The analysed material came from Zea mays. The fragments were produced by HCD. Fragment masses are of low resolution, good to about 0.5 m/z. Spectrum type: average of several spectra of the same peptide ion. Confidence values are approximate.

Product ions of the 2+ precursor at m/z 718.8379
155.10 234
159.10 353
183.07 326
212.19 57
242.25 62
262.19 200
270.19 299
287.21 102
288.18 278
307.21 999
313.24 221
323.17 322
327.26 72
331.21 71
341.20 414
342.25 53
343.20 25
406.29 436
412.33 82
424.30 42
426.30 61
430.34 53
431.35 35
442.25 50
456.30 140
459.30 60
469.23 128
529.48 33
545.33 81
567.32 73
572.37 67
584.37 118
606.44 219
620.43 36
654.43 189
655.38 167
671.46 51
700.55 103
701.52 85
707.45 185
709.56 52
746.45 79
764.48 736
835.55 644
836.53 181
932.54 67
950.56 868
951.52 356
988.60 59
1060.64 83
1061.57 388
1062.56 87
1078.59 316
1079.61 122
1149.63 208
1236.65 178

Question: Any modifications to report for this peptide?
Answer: Yes, carbamidomethylation on C13.

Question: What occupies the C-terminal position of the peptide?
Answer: Lysine (K).

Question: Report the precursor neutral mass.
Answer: 1435.661 Da, obtained as 2 × (m/z − 1.00728).

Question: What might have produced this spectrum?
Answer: {"EASAQDAGTSIVC(cam)K": "99%"}

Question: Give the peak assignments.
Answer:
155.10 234 ?
159.10 353 ?
183.07 326 b2-H2O
212.19 57 ?
242.25 62 ?
262.19 200 ?
270.19 299 b3-H2O
287.21 102 ?
288.18 278 b3
307.21 999 y2
313.24 221 ?
323.17 322 ?
327.26 72 ?
331.21 71 a4
341.20 414 b4-H2O
342.25 53 ?
343.20 25 ?
406.29 436 y3
412.33 82 ?
424.30 42 ?
426.30 61 ?
430.34 53 ?
431.35 35 ?
442.25 50 ?
456.30 140 ?
459.30 60 a5
469.23 128 b5-H2O
529.48 33 ?
545.33 81 ?
567.32 73 ?
572.37 67 ?
584.37 118 b6-H2O
606.44 219 y5
620.43 36 ?
654.43 189 y13^2
655.38 167 ?
671.46 51 ?
700.55 103 ?
701.52 85 ?
707.45 185 y6
709.56 52 ?
746.45 79 y7-H2O
764.48 736 y7
835.55 644 y8
836.53 181 y8 M+1
932.54 67 y9-H2O
950.56 868 y9
951.52 356 y9 M+1
988.60 59 ?
1060.64 83 y10-H2O
1061.57 388 y10-NH3
1062.56 87 y10-NH3 M+1
1078.59 316 y10
1079.61 122 y10 M+1
1149.63 208 y11
1236.65 178 y12

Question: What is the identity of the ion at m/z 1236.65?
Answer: m/z 1236.65 is labelled y12, which refers to the last 12 residues (SAQDAGTSIVCK), charge 1+.

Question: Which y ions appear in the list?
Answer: y2, y3, y5, y6, y7, y8, y9, y10, y11, y12 and y13.